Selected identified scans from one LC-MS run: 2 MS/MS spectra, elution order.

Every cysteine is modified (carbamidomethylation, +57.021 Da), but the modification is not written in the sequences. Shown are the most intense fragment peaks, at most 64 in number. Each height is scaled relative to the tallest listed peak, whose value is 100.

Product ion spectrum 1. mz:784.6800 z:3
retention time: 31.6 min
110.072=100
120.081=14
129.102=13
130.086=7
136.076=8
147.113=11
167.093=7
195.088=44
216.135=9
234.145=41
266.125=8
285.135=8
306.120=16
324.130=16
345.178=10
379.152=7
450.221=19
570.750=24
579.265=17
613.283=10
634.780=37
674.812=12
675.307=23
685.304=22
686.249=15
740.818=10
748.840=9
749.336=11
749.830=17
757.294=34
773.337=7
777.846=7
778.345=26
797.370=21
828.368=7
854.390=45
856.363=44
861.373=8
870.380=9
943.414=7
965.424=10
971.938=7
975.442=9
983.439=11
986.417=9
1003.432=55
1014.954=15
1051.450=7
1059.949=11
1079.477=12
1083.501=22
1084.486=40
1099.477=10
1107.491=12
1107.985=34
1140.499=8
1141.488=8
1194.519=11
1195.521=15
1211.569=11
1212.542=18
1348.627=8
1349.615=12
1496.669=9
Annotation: y1 +K (147.113) | y2 +S (234.145) | y4 +SE (450.221) | y5 +Y (613.283) | y7 +PS (797.370) | y8 +G (854.390) | y9 +Q[Deamidated] (983.439) | y10 +T (1084.486) | y11 +Q (1212.542) | y12 +H (1349.615) | y12^2+ (675.307) | y13 +F (1496.669) | y13^2+ (748.840) | y19^2+ (1014.954) | y20^2+ +E (1079.477) | y21^2+ +G (1107.985) | b2 +HG (195.088) | b3 +E (324.130) | b8 (757.294) | b8^2+ (379.152) | b9 +V (856.363) | b10 +F (1003.432) | b11 +H (1140.499) | b11^2+ (570.750) | b12^2+ +Q (634.780) | b13^2+ +T (685.304) | b14^2+ +Q[Deamidated] (749.830) | b15^2+ +G (778.345) | b17^2+ +PS (870.380) | b20^2+ +YSE (1059.949) | y1-H2O (129.102) | y1-NH3 (130.086) | y2-H2O (216.135) | y3-H2O (345.178) | y9-H2O (965.424) | y11-H2O (1194.519) | y11-NH3 (1195.521) | y21-NH3^2+ (1099.477) | b3-H2O (306.120) | b14-H2O^2+ (740.818) | b17-H2O^2+ (861.373) | b19-H2O^2+ (986.417) | a2 (167.093) | a9 (828.368) | a10 (975.442) | HQ internal (266.125) | FH internal (285.135) | Imm-H (110.072) | Imm-F (120.081) | Imm-Y (136.076) | y13^2+ M+1 (749.336)
Rank 1: HGESGSMAVFHQTQ[Deamidated]GPSYSESK, confident
Formula: C99H146N28O37S | Explained intensity: 88% | Source protein: Poliovirus receptor (PVR, P15151) | Location: 69-90

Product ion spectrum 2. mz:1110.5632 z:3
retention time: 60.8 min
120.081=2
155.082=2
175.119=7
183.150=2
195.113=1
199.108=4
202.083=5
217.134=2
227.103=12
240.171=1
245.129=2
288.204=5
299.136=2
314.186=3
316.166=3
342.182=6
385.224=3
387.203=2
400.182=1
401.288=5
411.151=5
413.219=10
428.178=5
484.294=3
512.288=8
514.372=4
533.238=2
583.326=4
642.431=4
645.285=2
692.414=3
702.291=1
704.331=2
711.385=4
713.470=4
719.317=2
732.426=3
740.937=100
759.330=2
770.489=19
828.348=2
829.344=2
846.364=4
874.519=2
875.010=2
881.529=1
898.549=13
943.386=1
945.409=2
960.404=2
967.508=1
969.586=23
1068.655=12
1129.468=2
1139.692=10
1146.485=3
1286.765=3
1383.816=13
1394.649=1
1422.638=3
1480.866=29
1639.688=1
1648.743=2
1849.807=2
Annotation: y1 +R (175.119) | y2 +I (288.204) | y3 +L (401.288) | y4 +L (514.372) | y5 +Q (642.431) | y6 +A (713.470) | y7 +G (770.489) | y8 +Q (898.549) | y9 +A (969.586) | y10 +V (1068.655) | y11 +A (1139.692) | y12 +F (1286.765) | y13 +P (1383.816) | y13^2+ (692.414) | y14 +P (1480.866) | y14^2+ (740.937) | y17^2+ +GPL (874.519) | b2 +SN (202.083) | b3 +P (299.136) | b4 +E (428.178) | b8 (846.364) | b9 +N (960.404) | b10 +W (1146.485) | b17 (1849.807) | y8-NH3 (881.529) | y14-NH3^2+ (732.426) | b4-NH3 (411.151) | b8-H2O (828.348) | b8-NH3 (829.344) | b9-NH3 (943.386) | b10-NH3 (1129.468) | a4 (400.182) | GP internal (155.082) | PP internal (195.113) | PT internal (199.108) | PF-CO internal (217.134) | PE internal (227.103) | PF internal (245.129) | PFA internal (316.166) | PPF internal (342.182) | PPFA internal (413.219) | PPFAV internal (512.288) | PTGYN internal (533.238) | PPFAVA internal (583.326) | PEPTGY internal (645.285) | PTGYNW internal (719.317) | Imm-F (120.081)
Rank 1: SNPEPTGYNWSTTM[Oxidation]GPLPPFAVAQGAQLLIR, confident
Formula: C150H229N39O45S | Explained intensity: 91% | Source protein: Poliovirus receptor (PVR, P15151) | Location: 270-300

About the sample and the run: organism=Homo sapiens. The digestion used trypsin. Fragmentation was done with HCD.